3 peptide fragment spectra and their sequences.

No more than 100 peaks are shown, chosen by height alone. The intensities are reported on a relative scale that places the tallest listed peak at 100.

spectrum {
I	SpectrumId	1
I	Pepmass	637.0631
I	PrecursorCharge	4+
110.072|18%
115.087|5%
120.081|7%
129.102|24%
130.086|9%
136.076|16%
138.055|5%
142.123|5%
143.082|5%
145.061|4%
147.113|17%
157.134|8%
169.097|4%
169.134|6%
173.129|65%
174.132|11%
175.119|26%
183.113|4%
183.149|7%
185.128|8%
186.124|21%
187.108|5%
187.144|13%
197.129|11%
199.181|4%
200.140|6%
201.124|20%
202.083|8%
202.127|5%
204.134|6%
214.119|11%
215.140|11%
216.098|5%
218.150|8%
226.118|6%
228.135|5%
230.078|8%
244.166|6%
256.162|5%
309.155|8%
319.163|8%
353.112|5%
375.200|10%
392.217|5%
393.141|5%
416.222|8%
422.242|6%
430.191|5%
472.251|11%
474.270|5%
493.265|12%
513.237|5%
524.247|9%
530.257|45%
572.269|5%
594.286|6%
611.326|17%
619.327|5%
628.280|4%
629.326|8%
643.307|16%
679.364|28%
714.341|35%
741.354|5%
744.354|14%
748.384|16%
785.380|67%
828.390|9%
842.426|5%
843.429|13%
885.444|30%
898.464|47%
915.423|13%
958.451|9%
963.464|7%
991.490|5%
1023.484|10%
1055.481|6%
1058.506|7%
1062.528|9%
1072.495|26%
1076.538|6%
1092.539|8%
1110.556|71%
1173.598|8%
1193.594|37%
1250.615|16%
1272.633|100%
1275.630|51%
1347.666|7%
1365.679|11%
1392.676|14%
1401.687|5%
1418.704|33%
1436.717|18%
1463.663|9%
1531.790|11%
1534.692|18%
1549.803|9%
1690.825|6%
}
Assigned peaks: 175.119 y1 +R; 375.200 y3 +AE; 474.270 y4 +V; 611.326 y5 +H; 748.384 y6 +H; 885.444 y7 +H; 1110.556 y9 +PQ; 1463.663 y12 +ATT[Phospho]; 1534.692 y13 +A; 572.269 b5; 643.307 b6 +A; 714.341 b7 +A; 785.380 b8 +A; 898.464 b9 +L; 1092.539 y9-H2O; 1193.594 y10-H3PO4; 1365.679 y12-H3PO4; 1436.717 y13-H3PO4; 1549.803 y14-H3PO4; 120.081 b2-H2O++; 619.327 b13-NH3++; 214.119 internal AAA; 110.072 Imm-H
Proposed sequence: KQDEAAAALLAATT[Phospho]PQHHHVAER
Certainty: highly likely, 85%
Competing matches: KQDEAAAALLAAT[Phospho]TPQHHHVAER [less likely, 10%]
These differ only in where the modification sits.

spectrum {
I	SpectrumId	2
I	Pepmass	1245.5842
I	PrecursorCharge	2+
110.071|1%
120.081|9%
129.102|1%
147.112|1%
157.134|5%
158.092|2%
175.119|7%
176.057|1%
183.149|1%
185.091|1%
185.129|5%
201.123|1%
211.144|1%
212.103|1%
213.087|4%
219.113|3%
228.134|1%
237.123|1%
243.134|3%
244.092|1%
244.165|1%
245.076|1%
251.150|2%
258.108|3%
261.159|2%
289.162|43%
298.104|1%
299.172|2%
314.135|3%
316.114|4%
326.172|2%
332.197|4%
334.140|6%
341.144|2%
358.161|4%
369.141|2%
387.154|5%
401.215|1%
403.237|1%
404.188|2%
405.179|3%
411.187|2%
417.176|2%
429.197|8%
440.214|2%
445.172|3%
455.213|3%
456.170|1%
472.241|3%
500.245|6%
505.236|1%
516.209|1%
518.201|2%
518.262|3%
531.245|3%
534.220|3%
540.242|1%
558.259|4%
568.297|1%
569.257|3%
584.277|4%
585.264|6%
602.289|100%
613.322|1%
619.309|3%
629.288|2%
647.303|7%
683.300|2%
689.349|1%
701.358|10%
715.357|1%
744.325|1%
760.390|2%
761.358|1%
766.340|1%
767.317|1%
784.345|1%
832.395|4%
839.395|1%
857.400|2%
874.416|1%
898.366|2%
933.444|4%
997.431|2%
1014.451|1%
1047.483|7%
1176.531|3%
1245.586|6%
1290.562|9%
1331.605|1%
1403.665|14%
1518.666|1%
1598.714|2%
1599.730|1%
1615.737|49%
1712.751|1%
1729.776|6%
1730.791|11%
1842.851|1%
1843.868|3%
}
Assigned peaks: 175.119 y1 +R; 289.162 y3 +GG; 404.188 y4 +D; 505.236 y5 +T; 602.289 y6 +P; 701.358 y7 +V; 832.395 y8 +M; 933.444 y9 +T; 1047.483 y10 +N; 1176.531 y11 +E; 1290.562 y12 +N; 1403.665 y13 +L; 1615.737 y15 +PD; 1729.776 y16 +N; 1842.851 y17 +L; 185.129 b2 +AL; 429.197 b4 +ED; 647.303 b6 +AF; 760.390 b7 +L; 158.092 y1-NH3; 584.277 y6-H2O; 585.264 y6-NH3; 1598.714 y15-NH3; 1712.751 y16-NH3; 411.187 b4-H2O; 629.288 b6-H2O; 857.400 b8-NH3; 157.134 a2; 619.309 a6; 185.091 internal PD-CO; 212.103 internal NP; 213.087 internal PD; 219.113 internal AF; 228.134 internal LN; 243.134 internal LE; 244.092 internal NE; 245.076 internal ED; 261.159 internal FL; 298.104 internal EDA-H2O; 314.135 internal PTD; 316.114 internal EDA; 326.172 internal PDL; 332.197 internal AFL; 334.140 internal DAF; 358.161 internal LED; 440.214 internal LNPD; 569.257 internal PDLNE; 683.300 internal PDLNEN; 120.081 Imm-F; 1599.730 y15-NH3 13C; 1730.791 y16 13C; 1843.868 y17 13C
Proposed sequence: ALEDAFLNPDLNENTMVPTDGGR as its M+1 isotope
Certainty: almost certain, 99%

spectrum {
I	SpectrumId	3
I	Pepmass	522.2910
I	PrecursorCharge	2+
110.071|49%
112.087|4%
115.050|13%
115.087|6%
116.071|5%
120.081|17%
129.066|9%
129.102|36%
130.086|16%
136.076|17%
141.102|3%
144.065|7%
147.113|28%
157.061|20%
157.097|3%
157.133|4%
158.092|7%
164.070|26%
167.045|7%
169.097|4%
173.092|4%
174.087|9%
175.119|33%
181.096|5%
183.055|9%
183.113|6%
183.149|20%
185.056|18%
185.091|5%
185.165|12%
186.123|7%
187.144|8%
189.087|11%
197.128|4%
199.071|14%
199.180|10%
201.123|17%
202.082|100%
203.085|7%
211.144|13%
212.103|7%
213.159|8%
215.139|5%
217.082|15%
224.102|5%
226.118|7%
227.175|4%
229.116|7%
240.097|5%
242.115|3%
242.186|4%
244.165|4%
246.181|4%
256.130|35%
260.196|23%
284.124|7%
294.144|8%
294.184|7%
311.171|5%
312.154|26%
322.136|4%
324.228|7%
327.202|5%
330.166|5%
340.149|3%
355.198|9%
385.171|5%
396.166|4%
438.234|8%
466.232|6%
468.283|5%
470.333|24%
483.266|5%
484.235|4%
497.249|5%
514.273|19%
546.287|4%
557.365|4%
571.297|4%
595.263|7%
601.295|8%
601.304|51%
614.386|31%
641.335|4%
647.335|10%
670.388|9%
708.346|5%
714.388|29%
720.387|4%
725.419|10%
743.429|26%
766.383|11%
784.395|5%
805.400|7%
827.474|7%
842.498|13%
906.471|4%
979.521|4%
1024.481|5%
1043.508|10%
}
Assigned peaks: 147.113 y1 +K; 260.196 y2 +L; 470.333 y4 +PI; 557.365 y5 +S; 614.386 y6 +G; 743.429 y7 +E; 842.498 y8 +V; 202.082 b2 +SN; 129.102 y1-H2O; 130.086 y1-NH3; 242.186 y2-H2O; 725.419 y7-H2O; 185.056 b2-NH3; 284.124 b3-NH3; 174.087 a2; 224.102 internal GSP-H2O; 242.115 internal GSP; 324.228 internal PIL; 355.198 internal GSPI; 203.085 b2 13C
Proposed sequence: SNVEGSPILK
Certainty: almost certain, 99%

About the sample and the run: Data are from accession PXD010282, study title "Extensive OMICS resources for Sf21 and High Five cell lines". Species in the dataset: Spodoptera frugiperda and Trichoplusia ni. Protease used: trypsin. Peaks come from MaxQuant's processed lists, in which most multiply charged fragments are given as 1+.